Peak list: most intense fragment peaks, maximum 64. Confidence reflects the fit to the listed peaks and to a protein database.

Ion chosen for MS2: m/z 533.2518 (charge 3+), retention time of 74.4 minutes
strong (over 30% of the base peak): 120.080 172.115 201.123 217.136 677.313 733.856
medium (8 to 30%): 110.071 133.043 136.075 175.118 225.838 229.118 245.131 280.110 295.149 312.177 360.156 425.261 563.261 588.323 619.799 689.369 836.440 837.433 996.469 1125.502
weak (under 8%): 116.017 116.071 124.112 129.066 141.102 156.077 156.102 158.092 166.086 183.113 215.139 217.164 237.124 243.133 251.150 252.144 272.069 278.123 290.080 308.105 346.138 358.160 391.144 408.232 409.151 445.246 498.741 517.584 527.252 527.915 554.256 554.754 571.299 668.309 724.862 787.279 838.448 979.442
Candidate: MLDIEC[Carbamidomethyl]FTYLHR
Assignment confidence: confident
Precursor error: -5.8 ppm
Bond coverage: 11 of 11
From protein: RuvB-like 1 (RUVBL1, Q9Y265)
Specificity: one end was not made by the enzyme
Residues the ladder does not order: none
Fragment assignments: 175.118: y1, 312.177: y2, 425.261: y3, 588.323: y4, 689.369: y5, 836.440: y6, 996.469: y7, 498.741: y7++, 1125.502: y8, 563.261: y8++, 619.799: y9++, 677.313: y10++, 733.856: y11++, 245.131: b2, 360.156: b3, 158.092: y1-NH3, 295.149: y2-NH3, 408.232: y3-NH3, 571.299: y4-NH3, 979.442: y7-NH3, 554.256: y8-H2O++, 668.309: y10-H2O++, 217.136: a2, 527.252: p-H2O+++, 201.123: LD-CO internal, 215.139: IE-CO internal, 229.118: LD internal, 243.133: IE internal, 251.150: LH internal, 272.069: EC[Carbamidomethyl]-H2O internal, 280.110: C[Carbamidomethyl]F-CO internal, 290.080: EC[Carbamidomethyl] internal, 308.105: C[Carbamidomethyl]F internal, 358.160: DIE internal, 391.144: C[Carbamidomethyl]FT-H2O internal, 409.151: C[Carbamidomethyl]FT internal, 110.071: imm(H), 120.080: imm(F), 133.043: imm(C(cam)), 136.075: imm(Y), 554.754: y8-H2O++ M+1

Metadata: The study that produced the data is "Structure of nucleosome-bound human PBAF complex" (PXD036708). The biological material was derived from Homo sapiens. Structural study of the recombinant 13-subunit human PBAF chromatin remodeling complex bound to an in vitro acetylated nucleosome in the ADP-BeF3 state. Cross-linking mass spectrometry of the PBAF-nucleosome complex supported cryo-EM model building; the three runs are repeat injections of one cross-linked sample. The protease here was trypsin. The mass spectrometer used was Q Exactive, with HCD as the fragmentation method.